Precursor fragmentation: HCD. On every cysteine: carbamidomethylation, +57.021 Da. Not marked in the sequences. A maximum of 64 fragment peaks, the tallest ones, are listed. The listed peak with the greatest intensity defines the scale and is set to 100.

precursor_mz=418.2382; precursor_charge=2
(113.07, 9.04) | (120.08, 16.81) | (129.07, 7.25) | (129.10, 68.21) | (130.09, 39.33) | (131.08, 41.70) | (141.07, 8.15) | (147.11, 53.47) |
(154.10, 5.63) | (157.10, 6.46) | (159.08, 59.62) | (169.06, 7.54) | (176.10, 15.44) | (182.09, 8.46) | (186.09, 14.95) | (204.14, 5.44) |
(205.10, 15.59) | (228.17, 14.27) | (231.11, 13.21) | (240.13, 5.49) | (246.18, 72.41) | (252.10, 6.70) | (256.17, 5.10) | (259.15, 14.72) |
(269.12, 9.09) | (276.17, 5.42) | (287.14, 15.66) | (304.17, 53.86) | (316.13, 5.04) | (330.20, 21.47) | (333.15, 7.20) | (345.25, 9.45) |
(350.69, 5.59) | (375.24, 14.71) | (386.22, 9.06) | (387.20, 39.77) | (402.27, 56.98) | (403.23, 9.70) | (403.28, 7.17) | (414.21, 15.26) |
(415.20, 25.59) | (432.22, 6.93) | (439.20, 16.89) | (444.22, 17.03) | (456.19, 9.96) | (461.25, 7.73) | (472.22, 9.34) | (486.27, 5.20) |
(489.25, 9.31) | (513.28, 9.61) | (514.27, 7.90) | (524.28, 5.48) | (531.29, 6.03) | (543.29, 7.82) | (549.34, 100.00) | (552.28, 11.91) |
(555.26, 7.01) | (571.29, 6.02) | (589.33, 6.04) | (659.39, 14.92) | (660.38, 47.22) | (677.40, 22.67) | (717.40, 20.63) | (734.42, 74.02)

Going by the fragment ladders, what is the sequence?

Precursor at m/z 418.2382 and 2+, hence neutral mass 834.462 Da.

Stepping through the y ions from the C-terminus, beginning from water plus a proton (19.018):
y1 147.11: +128.09 = K
y2 246.18: +99.07 = V
y3 345.25: +99.07 = V
y4 402.27: +57.02 = G
y5 549.34: +147.07 = F
y6 677.40: +128.06 = Q
y7 734.42: +57.02 = G
Step from the final y ion to the whole peptide (MH+): 101.05 = T

From a start of one proton (1.007), the b ions read from the N-terminal end:
b2 159.08: +158.07 = tentatively A + S, or G + T, order unknown
b3 287.14: +128.06 = Q

Peptide: TGQFGVVK | calculated mass: 834.460 Da.

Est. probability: 0.99
Fragment ions: F immonium 120.08 | y1-H2O 129.10 | y1-NH3 130.09 | a2 131.08 | b2-H2O 141.07 | y1 147.11 | internal GV 157.10 | b2 159.08 | internal GQ 186.09 | internal FG 205.10 | y2-H2O 228.17 | y2 246.18 | internal GVV 256.17 | b3-H2O 269.12 | b3 287.14 | internal FGV 304.17 | y3 345.25 | y4 402.27 | internal QFGV 432.22 | y5 549.34 | y6-NH3 660.38 | y6 677.40 | y7-NH3 717.40 | y7 734.42